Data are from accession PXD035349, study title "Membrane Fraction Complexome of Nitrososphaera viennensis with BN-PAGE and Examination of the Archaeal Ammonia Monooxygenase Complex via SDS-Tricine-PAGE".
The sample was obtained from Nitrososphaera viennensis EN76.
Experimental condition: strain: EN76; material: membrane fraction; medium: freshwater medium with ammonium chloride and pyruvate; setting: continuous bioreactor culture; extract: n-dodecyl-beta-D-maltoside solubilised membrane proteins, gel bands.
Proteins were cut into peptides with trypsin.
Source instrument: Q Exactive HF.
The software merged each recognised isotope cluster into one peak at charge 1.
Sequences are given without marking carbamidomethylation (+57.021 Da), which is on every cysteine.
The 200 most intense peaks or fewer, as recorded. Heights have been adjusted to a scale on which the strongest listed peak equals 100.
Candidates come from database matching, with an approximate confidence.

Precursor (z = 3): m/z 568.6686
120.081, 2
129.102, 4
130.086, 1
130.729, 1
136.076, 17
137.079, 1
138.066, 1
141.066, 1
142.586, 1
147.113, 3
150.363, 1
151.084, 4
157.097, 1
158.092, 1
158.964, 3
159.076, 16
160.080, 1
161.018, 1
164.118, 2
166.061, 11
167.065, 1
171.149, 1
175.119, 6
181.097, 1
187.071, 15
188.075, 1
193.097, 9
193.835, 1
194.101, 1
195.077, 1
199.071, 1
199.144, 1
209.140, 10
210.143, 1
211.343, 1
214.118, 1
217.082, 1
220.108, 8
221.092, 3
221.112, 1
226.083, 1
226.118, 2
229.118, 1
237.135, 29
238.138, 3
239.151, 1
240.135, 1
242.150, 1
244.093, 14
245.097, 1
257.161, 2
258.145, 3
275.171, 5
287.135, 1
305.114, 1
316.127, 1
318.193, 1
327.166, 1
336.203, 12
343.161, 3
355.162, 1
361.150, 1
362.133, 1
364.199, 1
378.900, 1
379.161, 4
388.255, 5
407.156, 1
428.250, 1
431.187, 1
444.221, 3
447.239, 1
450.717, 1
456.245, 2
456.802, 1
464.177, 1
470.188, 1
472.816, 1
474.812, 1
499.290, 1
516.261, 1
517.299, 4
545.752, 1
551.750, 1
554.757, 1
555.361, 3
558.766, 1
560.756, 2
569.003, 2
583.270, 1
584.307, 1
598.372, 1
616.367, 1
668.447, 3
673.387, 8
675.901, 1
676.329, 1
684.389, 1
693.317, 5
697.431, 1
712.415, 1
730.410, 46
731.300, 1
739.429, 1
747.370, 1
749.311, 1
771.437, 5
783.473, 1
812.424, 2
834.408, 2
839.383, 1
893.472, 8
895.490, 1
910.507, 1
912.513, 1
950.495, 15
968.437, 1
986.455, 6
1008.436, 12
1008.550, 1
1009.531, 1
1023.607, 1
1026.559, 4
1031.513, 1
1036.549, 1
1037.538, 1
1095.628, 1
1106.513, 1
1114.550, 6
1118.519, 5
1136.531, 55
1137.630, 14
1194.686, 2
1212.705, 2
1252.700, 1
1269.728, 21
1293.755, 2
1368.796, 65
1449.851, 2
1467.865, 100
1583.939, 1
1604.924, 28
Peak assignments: 175.119 = y_1, 771.437 = y_7, 1212.705 = y_11, 1269.728 = y_12, 1368.796 = y_13, 1467.865 = y_14, 1604.924 = y_15, 237.135 = b_2, 336.203 = b_3, 158.092 = y_1-NH3, 287.135 = y_2-NH3, 910.507 = y_8-NH3, 1194.686 = y_11-H2O, 1252.700 = y_12-NH3, 675.901 = y_13-H2O 2+, 1449.851 = y_14-H2O, 318.193 = b_3-H2O, 209.140 = a_2, 129.102 = internal-VG-CO, 141.066 = internal-GT-H2O, 157.097 = internal-VG, 159.076 = internal-GT, 171.149 = internal-VV-CO, 199.144 = internal-VV, 240.135 = internal-VGT-H2O, 258.145 = internal-VGT, 160.080 = internal-GT isotope, 210.143 = a_2 isotope, 238.138 = b_2 isotope
First choice: VHVVGTAIRPSGLIER (probable, 90%)
Modifications: none; Molecular formula: C75H130N24O21; Error: -0.2 ppm; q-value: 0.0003; Protein match: Uncharacterized protein (NVIE_029940, A0A060HV30); Residues: 44-59; Protein's organism: Nitrososphaera viennensis; Residues the ladder does not order: T6-R9, P10-E15